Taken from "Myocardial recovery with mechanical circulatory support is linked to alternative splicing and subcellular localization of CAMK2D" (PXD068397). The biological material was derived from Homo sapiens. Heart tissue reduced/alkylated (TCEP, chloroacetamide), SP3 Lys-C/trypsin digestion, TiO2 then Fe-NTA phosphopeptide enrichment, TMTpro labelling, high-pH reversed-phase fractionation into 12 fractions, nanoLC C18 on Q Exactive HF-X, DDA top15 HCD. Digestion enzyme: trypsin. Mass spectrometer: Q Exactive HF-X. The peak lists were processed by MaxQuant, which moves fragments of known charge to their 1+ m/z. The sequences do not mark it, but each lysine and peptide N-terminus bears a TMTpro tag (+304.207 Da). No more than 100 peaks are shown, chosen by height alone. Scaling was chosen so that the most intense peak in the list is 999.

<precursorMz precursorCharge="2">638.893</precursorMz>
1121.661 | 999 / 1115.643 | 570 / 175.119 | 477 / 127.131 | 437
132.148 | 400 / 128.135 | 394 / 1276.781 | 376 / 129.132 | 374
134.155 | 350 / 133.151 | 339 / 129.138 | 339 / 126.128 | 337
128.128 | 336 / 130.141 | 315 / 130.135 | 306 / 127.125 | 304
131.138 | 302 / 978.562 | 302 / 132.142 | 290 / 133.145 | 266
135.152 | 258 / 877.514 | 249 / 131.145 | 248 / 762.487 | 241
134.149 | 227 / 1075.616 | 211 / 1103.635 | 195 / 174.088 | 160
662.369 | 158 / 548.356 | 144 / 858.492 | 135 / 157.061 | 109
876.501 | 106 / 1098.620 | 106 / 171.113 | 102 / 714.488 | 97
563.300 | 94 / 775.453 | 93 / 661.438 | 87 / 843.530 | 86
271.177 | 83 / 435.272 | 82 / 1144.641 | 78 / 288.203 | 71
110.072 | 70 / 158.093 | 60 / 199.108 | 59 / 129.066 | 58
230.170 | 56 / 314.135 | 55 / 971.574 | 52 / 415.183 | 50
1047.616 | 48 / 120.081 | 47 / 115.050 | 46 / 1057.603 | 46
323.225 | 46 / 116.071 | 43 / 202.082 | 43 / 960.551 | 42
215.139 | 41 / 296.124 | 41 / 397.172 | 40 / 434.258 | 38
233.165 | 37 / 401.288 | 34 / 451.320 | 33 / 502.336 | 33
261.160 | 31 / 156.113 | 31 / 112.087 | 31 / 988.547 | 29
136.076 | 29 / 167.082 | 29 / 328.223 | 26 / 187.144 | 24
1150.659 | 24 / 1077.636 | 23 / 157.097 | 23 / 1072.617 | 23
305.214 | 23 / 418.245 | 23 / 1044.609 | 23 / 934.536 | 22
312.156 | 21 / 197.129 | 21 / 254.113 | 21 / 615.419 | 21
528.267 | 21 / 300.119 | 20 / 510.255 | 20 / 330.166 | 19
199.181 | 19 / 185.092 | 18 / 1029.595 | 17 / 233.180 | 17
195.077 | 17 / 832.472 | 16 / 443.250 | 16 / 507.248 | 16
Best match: EEVITLIR - very high
Modified residues: only the fixed ones
Calculated mass: 1275.7723 Da
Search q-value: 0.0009
Protein: Ras GTPase-activating-like protein IQGAP1 (IQGAP1, P46940)
Location: 894-901
Stretches of unproven order: none
Peak assignments: 175.119 [y1], 127.131 [reporter], 132.148 [reporter], 128.135 [reporter], 1276.781 [precursor], 129.132 [reporter], 134.155 [reporter], 133.151 [reporter], 129.138 [reporter], 126.128 [reporter], 128.128 [reporter], 130.141 [reporter], 130.135 [reporter], 127.125 [reporter], 131.138 [reporter], 132.142 [reporter], 133.145 [reporter], 135.152 [reporter], 131.145 [reporter], 134.149 [reporter], 662.369 [b3], 858.492 [b5-H2O], 876.501 [b5], 714.488 [y6], 563.300 [b2], 775.453 [b4], 843.530 [y7], 271.177 [y2-NH3], 288.203 [y2], 158.093 [y1-NH3], 971.574 [b6-H2O], 434.258 [b1], 401.288 [y3], 502.336 [y4], 112.087 [R-NH3 immonium], 328.223 [internal ITL], 305.214 [whole tag], 615.419 [y5], 443.250 [internal EVIT]